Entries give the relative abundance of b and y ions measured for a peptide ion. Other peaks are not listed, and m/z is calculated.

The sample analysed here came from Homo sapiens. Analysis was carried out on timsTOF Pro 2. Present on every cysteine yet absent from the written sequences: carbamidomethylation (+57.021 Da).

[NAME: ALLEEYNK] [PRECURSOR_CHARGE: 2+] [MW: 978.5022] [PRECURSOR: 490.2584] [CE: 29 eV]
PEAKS
- 682.304 : 100.00 y5
- 795.388 : 89.06 y6
- 553.262 : 20.62 y4
- 427.255 : 19.78 b4
- 298.213 : 18.80 b3
- 719.361 : 11.64 b6
- 261.156 : 11.36 y2
- 908.472 : 9.40 y7
- 833.404 : 6.73 b7
- 424.219 : 5.33 y3
- 556.298 : 3.23 b5

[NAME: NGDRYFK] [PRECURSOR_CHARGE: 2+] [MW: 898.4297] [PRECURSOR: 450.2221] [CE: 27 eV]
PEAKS
- 753.331 : 100.00 b6
- 443.200 : 96.34 b4
- 785.394 : 96.34 y6
- 728.373 : 79.15 y5
- 294.181 : 52.15 y2
- 457.245 : 47.85 y3
- 287.099 : 43.55 b3
- 613.346 : 41.72 y4
- 606.263 : 33.74 b5

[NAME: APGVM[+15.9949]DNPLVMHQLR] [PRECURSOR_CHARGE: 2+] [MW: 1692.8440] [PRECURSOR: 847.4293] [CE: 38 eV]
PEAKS
- 1010.498 : 100.00 b10
- 587.249 : 95.70 b6
- 1222.636 : 85.69 y10
- 684.361 : 78.56 y5
- 701.292 : 78.56 b7
- 553.320 : 77.15 y4
- 993.566 : 75.73 y8
- 783.429 : 62.84 y6
- 472.222 : 35.72 b5
- 896.513 : 30.00 y7
- 1107.609 : 15.71 y9

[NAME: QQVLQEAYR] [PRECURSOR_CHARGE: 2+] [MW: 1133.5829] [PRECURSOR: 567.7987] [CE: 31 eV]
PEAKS
- 666.321 : 100.00 y5
- 779.405 : 68.46 y6
- 409.219 : 66.16 y3
- 538.262 : 59.23 y4
- 469.277 : 58.45 b4
- 878.473 : 49.22 y7
- 257.124 : 42.31 b2
- 356.193 : 42.31 b3
- 797.415 : 30.76 b7
- 338.182 : 22.30 y2
- 1006.532 : 10.77 y8

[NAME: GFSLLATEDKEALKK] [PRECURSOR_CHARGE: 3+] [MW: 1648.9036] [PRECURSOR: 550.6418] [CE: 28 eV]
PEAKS
- 723.414 : 100.00 y13²⁺
- 566.814 : 88.18 y10²⁺
- 623.356 : 40.26 y11²⁺
- 679.898 : 22.13 y12²⁺
- 531.777 : 20.30 b10²⁺
- 358.737 : 19.63 y6²⁺
- 588.372 : 17.64 y5
- 1061.584 : 14.64 y9
- 1132.621 : 13.98 y10
- 531.295 : 13.15 y9²⁺
- 480.772 : 12.15 y8²⁺
- 589.334 : 10.48 b6
- 459.329 : 9.65 y4
- 631.817 : 9.65 b12²⁺
- 831.493 : 9.65 y7
- 960.536 : 8.82 y8
- 292.129 : 7.49 b3
- 518.297 : 6.82 b5
- 388.292 : 6.65 y3
- 716.466 : 6.65 y6
- 1245.705 : 6.16 y11
- 690.382 : 1.66 b7

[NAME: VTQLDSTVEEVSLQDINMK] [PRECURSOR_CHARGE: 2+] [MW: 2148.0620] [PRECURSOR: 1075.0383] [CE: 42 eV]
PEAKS
- 948.482 : 100.00 y8
- 442.266 : 73.19 b4
- 329.182 : 72.31 b3
- 557.293 : 65.19 b5
- 748.366 : 59.81 y6
- 392.196 : 58.06 y3
- 278.153 : 50.88 y2
- 844.441 : 49.10 b8
- 973.484 : 49.10 b9
- 620.307 : 47.31 y5
- 505.280 : 45.53 y4
- 644.325 : 43.75 b6
- 1176.593 : 41.97 y10
- 1505.752 : 41.97 y13
- 861.450 : 35.72 y7
- 1404.704 : 34.81 y12
- 1047.550 : 27.69 y9
- 1288.627 : 22.33 b12
- 1102.526 : 20.53 b10
- 1305.635 : 20.53 y11
- 1201.595 : 19.64 b11
- 745.373 : 10.71 b7
- 1529.769 : 10.71 b14

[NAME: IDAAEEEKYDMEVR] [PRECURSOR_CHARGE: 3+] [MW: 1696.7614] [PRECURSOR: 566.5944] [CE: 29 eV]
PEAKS
- 792.846 : 100.00 y13²⁺
- 735.332 : 45.31 y12²⁺
- 274.187 : 32.37 y2
- 229.118 : 29.13 b2
- 599.774 : 28.81 y9²⁺
- 535.253 : 25.88 y8²⁺
- 699.814 : 25.56 y11²⁺
- 648.277 : 20.72 b11²⁺
- 664.295 : 18.77 y10²⁺
- 940.456 : 18.77 y7
- 1069.498 : 18.77 y8
- 812.361 : 17.48 y6
- 629.278 : 16.50 b6
- 371.193 : 16.19 b4
- 403.230 : 15.21 y3
- 534.270 : 11.98 y4
- 649.297 : 6.79 y5
- 300.155 : 3.88 b3

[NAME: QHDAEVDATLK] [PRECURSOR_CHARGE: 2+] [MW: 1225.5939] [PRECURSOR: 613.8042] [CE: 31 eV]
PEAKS
- 547.309 : 100.00 y5
- 361.245 : 83.15 y3
- 266.125 : 75.24 b2
- 432.282 : 59.42 y4
- 795.327 : 58.40 b7
- 381.152 : 55.47 b3
- 775.420 : 48.51 y7
- 646.377 : 44.56 y6
- 961.484 : 42.58 y9
- 260.197 : 40.60 y2
- 1098.543 : 38.62 y10
- 1080.496 : 22.78 b10
- 680.300 : 21.78 b6
- 846.457 : 20.79 y8
- 967.412 : 11.88 b9